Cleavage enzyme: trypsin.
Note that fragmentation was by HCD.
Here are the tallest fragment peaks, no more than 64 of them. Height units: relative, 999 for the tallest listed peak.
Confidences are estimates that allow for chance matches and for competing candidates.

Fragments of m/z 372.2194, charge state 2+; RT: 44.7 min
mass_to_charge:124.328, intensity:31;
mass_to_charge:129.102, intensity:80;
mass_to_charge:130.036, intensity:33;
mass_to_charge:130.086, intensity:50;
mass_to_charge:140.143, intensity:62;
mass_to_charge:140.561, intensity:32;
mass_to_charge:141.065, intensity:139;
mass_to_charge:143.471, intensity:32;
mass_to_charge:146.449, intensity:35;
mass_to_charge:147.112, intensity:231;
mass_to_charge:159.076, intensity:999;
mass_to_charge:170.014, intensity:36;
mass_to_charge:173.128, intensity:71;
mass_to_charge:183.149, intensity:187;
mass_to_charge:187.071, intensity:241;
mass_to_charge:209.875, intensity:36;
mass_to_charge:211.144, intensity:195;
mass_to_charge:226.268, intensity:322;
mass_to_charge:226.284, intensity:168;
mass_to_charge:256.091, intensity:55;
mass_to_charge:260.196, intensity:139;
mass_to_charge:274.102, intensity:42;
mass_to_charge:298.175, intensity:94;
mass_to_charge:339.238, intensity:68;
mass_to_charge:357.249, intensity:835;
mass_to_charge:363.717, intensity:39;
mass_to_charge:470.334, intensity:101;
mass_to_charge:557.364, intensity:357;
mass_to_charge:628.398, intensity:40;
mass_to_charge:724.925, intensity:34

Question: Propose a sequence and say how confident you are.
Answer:
1. DASLPLK, probability 0.99

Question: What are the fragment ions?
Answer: 129.102 is y1-18, 130.086 is y1-17, 147.112 is y1, 159.076 is a2, 183.149 is int(LP-28), 187.071 is b2, 211.144 is int(LP), 256.091 is b3-18, 260.196 is y2, 274.102 is b3, 298.175 is int(SLP), 339.238 is y3-18, 357.249 is y3, 470.334 is y4, 557.364 is y5, 628.398 is y6

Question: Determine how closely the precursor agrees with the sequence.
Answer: The theoretical value, m/z 372.2185, yields a relative error of +2.3 ppm.

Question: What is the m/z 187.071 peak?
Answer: m/z 187.071 is assigned as b2, that is, the first 2 residues (DA), charge 1+.